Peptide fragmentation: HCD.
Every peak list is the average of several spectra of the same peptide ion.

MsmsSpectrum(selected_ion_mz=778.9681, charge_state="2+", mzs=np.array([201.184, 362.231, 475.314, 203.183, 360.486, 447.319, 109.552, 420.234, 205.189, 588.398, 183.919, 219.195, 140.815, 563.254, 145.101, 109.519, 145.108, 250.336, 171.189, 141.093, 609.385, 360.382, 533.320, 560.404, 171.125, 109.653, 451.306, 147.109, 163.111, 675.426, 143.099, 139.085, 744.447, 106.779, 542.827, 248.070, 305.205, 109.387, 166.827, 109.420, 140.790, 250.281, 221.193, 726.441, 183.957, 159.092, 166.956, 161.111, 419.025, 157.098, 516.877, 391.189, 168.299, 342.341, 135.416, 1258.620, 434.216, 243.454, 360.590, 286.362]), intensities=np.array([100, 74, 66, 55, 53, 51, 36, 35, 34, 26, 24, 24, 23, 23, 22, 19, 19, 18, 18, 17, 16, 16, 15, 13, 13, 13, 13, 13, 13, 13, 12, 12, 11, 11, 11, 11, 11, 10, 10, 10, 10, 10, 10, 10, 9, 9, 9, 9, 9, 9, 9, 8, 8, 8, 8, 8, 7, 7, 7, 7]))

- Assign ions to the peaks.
  - 305.21: tag ion
- 362.23: b1
- 447.32: a2
- 451.31: y1
- 475.31: b2
- 560.40: a3
- 588.40: b3
- 609.39: y3
- 675.43: b4

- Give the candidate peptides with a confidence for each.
  1) (itraq8)-GLISC(cam)ITGK(itraq8) (confidence 0.99)

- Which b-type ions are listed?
  b1, b2, b3 and b4.

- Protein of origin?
  NADP-dependent glyceraldehyde-3-phosphate dehydrogenase (ALDH11A3, Q1WIQ6), residues 216 to 224.

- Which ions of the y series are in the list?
  y1 and y3.